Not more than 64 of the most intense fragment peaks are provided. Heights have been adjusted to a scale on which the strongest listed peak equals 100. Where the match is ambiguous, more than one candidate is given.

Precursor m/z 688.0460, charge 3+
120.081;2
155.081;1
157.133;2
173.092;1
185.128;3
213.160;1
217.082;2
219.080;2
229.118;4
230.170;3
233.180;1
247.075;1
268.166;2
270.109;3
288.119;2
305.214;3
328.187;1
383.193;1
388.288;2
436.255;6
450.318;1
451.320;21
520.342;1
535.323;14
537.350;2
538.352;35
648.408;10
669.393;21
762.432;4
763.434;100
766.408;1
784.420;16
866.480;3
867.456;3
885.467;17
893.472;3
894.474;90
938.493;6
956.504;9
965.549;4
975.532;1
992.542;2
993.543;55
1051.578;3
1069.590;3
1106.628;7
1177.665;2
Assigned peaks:
155.08,AT-H2O internal
157.13,LA-CO internal
173.09,AT internal
185.13,LA internal
213.16,VI internal
217.08,TD internal
219.08,MS internal
229.12,ID internal
247.08,DM internal
270.11,ATD-H2O internal
288.12,ATD internal
305.21,whole tag
328.19,VID internal
436.26,b1+
451.32,y1+
520.34,y2-H2O+
535.32,b2+
538.35,y2+
648.41,b3+
669.39,y3+
763.43,b4+
766.41,y4-H2O+
784.42,y4+
866.48,a5+
867.46,y5-H2O+
885.47,y5+
894.47,b5+
938.49,y6-H2O+
956.50,y6+
965.55,a6+
975.53,b6-H2O+
993.54,b6+
1051.58,y7-H2O+
1069.59,y7+
1106.63,b7+
1177.67,b8+
Matches:
1. (+304.21)-MVIDMVLATDMSK(+304.21) [0.99]
PTMs: a TMTpro tag on the N-terminus and a TMTpro tag on K13; Calculated monoisotopic mass: 2061.1169 Da; Intensity explained: 95%; Cleavages seen: 12 of 12; Neutral mass: 2061.116 Da

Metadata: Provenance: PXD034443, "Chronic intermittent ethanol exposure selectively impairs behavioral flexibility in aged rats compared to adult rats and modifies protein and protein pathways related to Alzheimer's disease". Species sampled: Rattus norvegicus. Sample details: material: hippocampus; time: young adult (8 weeks old at start); tmt mix: ethanol gavage and water gavage rats; fraction: 14. The digest was prepared with trypsin. Analysis was carried out on Q Exactive HF.